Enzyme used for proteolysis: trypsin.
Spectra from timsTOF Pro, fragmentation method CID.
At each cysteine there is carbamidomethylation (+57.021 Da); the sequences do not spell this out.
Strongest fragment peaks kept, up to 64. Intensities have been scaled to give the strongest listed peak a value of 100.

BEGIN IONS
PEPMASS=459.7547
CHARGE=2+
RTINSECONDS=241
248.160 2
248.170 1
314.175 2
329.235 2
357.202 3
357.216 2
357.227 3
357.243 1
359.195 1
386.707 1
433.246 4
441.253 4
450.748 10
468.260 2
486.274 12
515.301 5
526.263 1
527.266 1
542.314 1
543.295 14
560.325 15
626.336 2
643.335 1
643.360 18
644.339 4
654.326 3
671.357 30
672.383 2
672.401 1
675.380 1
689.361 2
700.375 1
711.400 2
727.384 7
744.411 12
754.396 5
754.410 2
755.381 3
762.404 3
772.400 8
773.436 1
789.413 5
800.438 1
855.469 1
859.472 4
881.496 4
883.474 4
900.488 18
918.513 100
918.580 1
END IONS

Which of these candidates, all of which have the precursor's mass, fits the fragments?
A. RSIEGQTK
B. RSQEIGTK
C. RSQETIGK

Option A: RSIEGQTK. Ion matches (b and y): 10 for A, 6 for B and 4 for C.

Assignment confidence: firm, 99%
Assignments:
ion	m/z
p	918.51
b6	671.36
a6	643.36
b5	543.30
b4	486.27
y7-H2O	744.41
p-H2O++	450.75
b7	772.40
a5	515.30
b7-H2O	754.40
y4	433.25
y7	762.40
b7-NH3	755.38
b6-NH3	654.33
b3	357.23
a3	329.24
y2	248.16
b4-H2O	468.26
b7++	386.71
y3-NH3	359.20
y6	675.38
b5-NH3	526.26